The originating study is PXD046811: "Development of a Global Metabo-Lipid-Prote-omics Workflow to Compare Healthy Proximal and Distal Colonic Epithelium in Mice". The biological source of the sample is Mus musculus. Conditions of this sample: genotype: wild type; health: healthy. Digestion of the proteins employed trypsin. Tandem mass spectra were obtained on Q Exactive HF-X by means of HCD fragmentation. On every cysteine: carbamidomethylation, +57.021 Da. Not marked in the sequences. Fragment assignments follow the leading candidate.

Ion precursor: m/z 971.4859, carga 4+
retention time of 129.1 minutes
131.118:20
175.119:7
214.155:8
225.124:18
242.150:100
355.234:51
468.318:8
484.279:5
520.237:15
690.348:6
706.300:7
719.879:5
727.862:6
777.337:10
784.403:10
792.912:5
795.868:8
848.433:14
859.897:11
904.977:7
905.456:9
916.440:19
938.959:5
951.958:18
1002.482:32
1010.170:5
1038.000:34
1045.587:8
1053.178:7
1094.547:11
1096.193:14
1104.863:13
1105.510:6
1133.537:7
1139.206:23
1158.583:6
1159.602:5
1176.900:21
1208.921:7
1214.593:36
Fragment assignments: 175.119 = y1; 520.237 = y4; 706.300 = y6; 777.337 = y7; 1105.510 = y10; 795.868 = y14^2; 859.897 = y15^2; 916.440 = y16^2; 951.958 = y17^2; 1002.482 = y18^2; 1038.000 = y19^2; 1094.547 = y20^2; 1158.583 = y21^2; 1010.170 = y27^3; 1053.178 = y28^3; 1096.193 = y29^3; 1139.206 = y30^3; 1176.900 = y31^3; 1214.593 = y32^3; 242.150 = b2; 355.234 = b3; 468.318 = b4; 719.879 = b12^2; 784.403 = b13^2; 848.433 = b14^2; 904.977 = b15^2; 225.124 = b2-NH3; 214.155 = a2; 484.279 = internal QLLE
Candidate: IQLLEEELDRAQEQLATALQNLEEAEKAADESER
Certainty: 99%
Modifications: none
Elemental formula: C162H268N46O64
Theoretical neutral mass: 3881.9130 Da
Mass error: +0.4 ppm
Backbone bonds with an ion: 20 of 33
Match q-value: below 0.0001
Protein: Tropomyosin alpha-4 chain (Tpm4, Q6IRU2)
Neutral mass: 3881.914 Da
Residues the ladder does not order: I1-Q2, L8-Q12, N21-E24, A25-K27, A29-D30, E31-E33